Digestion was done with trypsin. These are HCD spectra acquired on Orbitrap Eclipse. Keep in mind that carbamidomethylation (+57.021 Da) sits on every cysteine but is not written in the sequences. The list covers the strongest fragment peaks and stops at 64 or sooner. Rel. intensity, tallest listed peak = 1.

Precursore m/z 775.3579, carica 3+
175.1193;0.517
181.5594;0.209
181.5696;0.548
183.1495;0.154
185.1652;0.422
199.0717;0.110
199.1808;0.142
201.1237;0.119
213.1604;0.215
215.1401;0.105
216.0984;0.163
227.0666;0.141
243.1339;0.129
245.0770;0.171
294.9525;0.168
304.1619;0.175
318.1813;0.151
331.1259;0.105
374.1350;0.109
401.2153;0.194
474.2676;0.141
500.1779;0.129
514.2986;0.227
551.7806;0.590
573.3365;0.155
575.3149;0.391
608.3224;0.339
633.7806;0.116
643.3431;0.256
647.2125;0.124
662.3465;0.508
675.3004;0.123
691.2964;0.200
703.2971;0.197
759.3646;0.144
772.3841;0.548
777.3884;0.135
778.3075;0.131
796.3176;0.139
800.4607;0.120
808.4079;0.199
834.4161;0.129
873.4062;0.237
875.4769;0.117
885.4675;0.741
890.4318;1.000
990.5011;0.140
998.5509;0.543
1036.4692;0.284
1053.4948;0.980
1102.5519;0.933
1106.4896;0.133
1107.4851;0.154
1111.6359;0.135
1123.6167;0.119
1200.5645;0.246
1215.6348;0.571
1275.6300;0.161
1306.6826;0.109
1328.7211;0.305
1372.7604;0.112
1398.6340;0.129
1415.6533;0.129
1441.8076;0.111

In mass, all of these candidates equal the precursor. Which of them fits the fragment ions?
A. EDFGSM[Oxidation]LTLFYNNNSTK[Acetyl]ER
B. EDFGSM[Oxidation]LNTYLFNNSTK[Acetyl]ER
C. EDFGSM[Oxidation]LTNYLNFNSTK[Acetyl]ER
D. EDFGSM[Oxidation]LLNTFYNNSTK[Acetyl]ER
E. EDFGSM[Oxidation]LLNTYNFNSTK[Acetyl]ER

D. Match counts for b and y ions: 8 for A, 8 for B, 7 for C, 11 for D and 9 for E.

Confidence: very high, 99%
Marked peaks: 175.12: y1 | 304.16: y2 | 474.27: y3 | 575.31: y4 | 662.35: y5 | 890.43: y7 | 1053.49: y8 | 1200.56: y9 | 1415.65: y11 | 245.08: b2 | 796.32: b7 | 759.36: y6-17 | 873.41: y7-17 | 1036.47: y8-17 | 1398.63: y11-17 | 227.07: b2-18 | 374.14: b3-18 | 778.31: b7-18 | 1106.49: b10-18 | 1107.49: b10-18 isotope